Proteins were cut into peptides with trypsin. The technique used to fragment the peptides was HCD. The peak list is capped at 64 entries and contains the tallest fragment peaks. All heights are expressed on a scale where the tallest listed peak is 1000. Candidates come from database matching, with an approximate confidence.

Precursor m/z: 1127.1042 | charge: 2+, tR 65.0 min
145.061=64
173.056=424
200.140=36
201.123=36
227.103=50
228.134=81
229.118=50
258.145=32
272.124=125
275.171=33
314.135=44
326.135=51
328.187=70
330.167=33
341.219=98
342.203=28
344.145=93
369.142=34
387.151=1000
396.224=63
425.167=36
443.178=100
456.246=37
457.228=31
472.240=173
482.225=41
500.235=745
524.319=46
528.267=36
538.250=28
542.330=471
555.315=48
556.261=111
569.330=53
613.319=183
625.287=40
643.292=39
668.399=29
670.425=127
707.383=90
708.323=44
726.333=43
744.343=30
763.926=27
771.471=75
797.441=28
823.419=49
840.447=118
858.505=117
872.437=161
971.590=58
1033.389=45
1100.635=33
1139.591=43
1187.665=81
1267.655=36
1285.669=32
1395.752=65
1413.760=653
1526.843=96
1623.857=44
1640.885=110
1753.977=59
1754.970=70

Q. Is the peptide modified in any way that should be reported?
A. Yes; carbamylation on the N-terminus.

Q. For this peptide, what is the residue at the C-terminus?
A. K, lysine.

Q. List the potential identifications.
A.
  [Carbamyl]-EVDILNLPESELSTKPGLQK	almost certain

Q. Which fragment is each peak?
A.
y(2) 275.171
y(5) 542.330
y(6) 670.425
y(7) 771.471
y(8) 858.505
y(9) 971.590
y(10) 1100.635
y(11) 1187.665
y(13) 1413.760
y(13)(2+) 707.383
y(14) 1526.843
y(14)(2+) 763.926
y(15) 1640.885
y(16) 1753.977
b(1) 173.056
b(2) 272.124
b(3) 387.151
b(4) 500.235
b(5) 613.319
b(7) 840.447
y(2)-17 258.145
y(13)-18 1395.752
y(15)-17 1623.857
b(3)-18 369.142
b(4)-18 482.225
b(7)-17 823.419
a(1) 145.061
a(4) 472.240
LN-28 internal 200.140
LS internal 201.123
PE internal 227.103
LN internal 228.134
DI internal 229.118
PES internal 314.135
VDI internal 328.187
SEL internal 330.167
ILN internal 341.219
DIL internal 342.203
PGLQ internal 396.224
PESE internal 443.178
DILN internal 456.246
PESEL internal 556.261
PESELS internal 643.292
y(16) iso1 1754.970

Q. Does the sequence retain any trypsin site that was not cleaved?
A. None were missed.

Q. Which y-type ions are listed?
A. y2, y5, y6, y7, y8, y9, y10, y11, y13, y14, y15 and y16.

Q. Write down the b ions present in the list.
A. b1, b2, b3, b4, b5 and b7.

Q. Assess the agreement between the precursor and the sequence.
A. Error +1.7 ppm vs. calculated m/z 1127.1023.